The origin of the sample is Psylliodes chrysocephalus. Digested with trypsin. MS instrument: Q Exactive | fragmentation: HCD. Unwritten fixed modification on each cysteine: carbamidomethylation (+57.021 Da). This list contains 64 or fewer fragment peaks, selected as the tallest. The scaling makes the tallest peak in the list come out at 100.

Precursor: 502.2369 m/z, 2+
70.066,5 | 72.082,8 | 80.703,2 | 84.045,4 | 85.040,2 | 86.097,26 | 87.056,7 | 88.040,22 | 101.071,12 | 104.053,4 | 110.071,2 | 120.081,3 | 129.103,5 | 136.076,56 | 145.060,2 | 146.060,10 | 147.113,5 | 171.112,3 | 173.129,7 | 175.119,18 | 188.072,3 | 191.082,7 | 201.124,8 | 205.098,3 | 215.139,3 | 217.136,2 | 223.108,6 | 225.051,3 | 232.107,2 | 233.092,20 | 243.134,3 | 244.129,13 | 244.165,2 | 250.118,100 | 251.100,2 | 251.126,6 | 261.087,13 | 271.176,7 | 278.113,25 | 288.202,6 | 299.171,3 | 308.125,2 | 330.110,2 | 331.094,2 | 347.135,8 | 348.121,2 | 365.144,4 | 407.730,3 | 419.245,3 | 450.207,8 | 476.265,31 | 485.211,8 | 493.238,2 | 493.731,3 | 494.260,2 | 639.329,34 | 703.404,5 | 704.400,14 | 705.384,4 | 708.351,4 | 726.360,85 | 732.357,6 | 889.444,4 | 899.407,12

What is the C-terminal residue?
Residue: arginine (R).

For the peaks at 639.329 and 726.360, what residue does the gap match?
The spacing comes out at 87.031. That corresponds to serine (S), residue mass 87.032.

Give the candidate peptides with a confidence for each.
NYSYGMLR (prob. 99%)

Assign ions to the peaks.
imm. L/I (86.097); a1 (87.056); imm. M (104.053); imm. Y (136.076); y1 (175.119); a2 (250.118); b2-NH3 (261.087); y2-NH3 (271.176); b2 (278.113); y2 (288.202); internal-SYG (308.125); b3-H2O (347.135); b3-NH3 (348.121); b3 (365.144); y3 (419.245); y4 (476.265); y5 (639.329); y6-H2O (708.351); y6 (726.360)

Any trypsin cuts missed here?
It has none.

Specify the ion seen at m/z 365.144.
Peak at m/z 365.144, assigned b3: the first 3 residues (NYS), charge 1+.